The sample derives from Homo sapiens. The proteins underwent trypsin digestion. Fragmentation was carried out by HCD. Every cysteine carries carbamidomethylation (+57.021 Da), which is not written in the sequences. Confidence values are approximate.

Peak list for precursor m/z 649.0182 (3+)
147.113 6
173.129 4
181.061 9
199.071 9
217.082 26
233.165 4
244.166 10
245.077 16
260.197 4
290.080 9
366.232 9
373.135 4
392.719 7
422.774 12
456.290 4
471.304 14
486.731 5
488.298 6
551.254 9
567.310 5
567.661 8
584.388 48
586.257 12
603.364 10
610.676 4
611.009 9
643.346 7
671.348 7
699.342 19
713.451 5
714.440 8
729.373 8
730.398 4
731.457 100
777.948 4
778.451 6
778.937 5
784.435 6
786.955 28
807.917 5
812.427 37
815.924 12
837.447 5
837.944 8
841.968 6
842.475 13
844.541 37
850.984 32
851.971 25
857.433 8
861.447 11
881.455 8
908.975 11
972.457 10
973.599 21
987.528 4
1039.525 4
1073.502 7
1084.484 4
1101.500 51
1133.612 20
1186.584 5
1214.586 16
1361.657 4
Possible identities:
1. DEQGRLLCELFIRAPK | 99%
Monoisotopic mass: 1944.0251 Da; Share of listed intensity explained: 76%; Bonds covered: 14 of 15; Protein match: Protein polybromo-1 (PBRM1, Q86U86); Residues: 62-77; Protein's organism: Homo sapiens; Order taken from the database: G4-R5
Annotated peaks:
  147.11 y1
  217.08 a2
  244.17 y2
  245.08 b2
  290.08 int. CE
  366.23 y6^2
  373.14 b3
  422.77 y7^2
  471.30 y4
  486.73 b8^2
  488.30 int. FIRA
  551.25 b9^2
  567.31 y9^2
  567.66 y14^3
  584.39 y5
  586.26 b5
  610.68 y15^3
  611.01 y15^3 iso1
  643.35 prec-NH3^3
  671.35 a6
  699.34 b6
  731.46 y6
  777.95 y13-H2O^2
  778.45 y13-H2O^2 iso1
  784.44 a7
  786.96 y13^2
  812.43 b7
  815.92 b13^2
  842.48 y14-NH3^2
  844.54 y7
  850.98 y14^2
  972.46 b8
  1073.50 a9
  1101.50 b9
  1133.61 y9
  1186.58 a10
  1214.59 b10
  1361.66 b11